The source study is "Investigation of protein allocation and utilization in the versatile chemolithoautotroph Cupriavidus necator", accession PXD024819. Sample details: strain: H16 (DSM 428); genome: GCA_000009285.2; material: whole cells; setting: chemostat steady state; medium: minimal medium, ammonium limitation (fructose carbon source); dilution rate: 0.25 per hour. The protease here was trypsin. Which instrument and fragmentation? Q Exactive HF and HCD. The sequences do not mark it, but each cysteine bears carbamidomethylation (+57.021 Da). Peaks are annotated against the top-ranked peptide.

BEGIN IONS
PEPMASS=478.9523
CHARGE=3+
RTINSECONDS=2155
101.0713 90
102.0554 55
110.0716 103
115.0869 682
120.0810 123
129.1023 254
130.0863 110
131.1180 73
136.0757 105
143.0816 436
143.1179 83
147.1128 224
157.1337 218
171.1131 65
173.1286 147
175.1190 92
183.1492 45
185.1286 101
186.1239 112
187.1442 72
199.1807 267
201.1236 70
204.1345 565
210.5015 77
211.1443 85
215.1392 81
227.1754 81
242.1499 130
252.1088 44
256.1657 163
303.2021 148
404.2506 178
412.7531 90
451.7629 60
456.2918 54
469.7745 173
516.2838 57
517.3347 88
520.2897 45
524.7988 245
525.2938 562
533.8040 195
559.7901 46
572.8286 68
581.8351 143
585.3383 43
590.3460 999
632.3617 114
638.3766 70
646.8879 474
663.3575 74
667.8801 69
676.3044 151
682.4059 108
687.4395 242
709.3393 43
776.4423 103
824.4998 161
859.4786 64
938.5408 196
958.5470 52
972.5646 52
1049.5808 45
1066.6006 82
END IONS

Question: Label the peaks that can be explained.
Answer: 590.3460 y11++; 115.0869 a2+; 204.1345 y2+; 525.2938 y10-NH3++; 646.8879 y12++; 143.0816 b2+; 199.1807 internal IL-CO; 129.1023 y1-H2O+; 524.7988 y10-H2O++; 687.4395 y7+; 147.1128 y1+; 157.1337 internal AI-CO; 938.5408 y9+; 533.8040 y10++; 404.2506 y4+; 469.7745 y9++; 256.1657 b3+; 824.4998 y8+; 303.2021 y3+; 173.1286 internal TV-CO; 581.8351 y11-NH3++; 242.1499 internal LQ; 186.1239 y2-H2O+; 130.0863 y1-NH3+; 682.4059 y13++; 110.0716 Imm-H; 185.1286 internal AI; 412.7531 y8++; 101.0713 Imm-Q; 517.3347 y5+; 143.1179 internal GL-CO; 1066.6006 y10+; 227.1754 internal IL; 215.1392 internal LT; 187.1442 internal LT-CO; 201.1236 internal TV; 638.3766 y12-NH3++; 171.1131 internal GL; 1049.5808 y10-NH3+; 252.1088 internal NH

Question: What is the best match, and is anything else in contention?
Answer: AAILQNHGLLTVGK (prob. 99%)

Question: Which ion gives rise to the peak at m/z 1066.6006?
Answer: m/z 1066.6006 corresponds to y10+, i.e. the last 10 residues (QNHGLLTVGK), charge 1+.